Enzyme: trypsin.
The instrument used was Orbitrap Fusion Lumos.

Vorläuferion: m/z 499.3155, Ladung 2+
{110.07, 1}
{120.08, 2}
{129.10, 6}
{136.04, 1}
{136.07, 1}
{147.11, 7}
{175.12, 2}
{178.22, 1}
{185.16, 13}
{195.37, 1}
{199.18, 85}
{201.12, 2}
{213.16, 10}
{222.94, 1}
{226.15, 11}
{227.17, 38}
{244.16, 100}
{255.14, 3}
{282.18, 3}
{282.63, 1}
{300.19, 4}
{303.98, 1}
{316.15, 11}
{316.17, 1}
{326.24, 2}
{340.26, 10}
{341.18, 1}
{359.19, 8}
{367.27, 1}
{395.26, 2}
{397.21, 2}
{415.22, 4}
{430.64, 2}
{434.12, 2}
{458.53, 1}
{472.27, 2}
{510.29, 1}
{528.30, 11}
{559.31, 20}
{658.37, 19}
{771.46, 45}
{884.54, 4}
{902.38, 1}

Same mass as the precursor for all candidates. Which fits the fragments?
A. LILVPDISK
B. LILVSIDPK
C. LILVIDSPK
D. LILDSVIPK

It's B: LILVSIDPK. The b and y ions that match come to 7 for A, 10 for B, 8 for C and 7 for D.

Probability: 99%
What each peak is:
y1: 147.11
y2: 244.16
y3: 359.19
y4: 472.27
y5: 559.31
y6: 658.37
y7: 771.46
y8: 884.54
b2: 227.17
b3: 340.26
y1-18: 129.10
y2-18: 226.15
y3-18: 341.18
a2: 199.18
LV-28 internal: 185.16
SI internal: 201.12
LV internal: 213.16
LVS-18 internal: 282.18
LVS internal: 300.19
SID internal: 316.15
ILV internal: 326.24
VSID internal: 415.22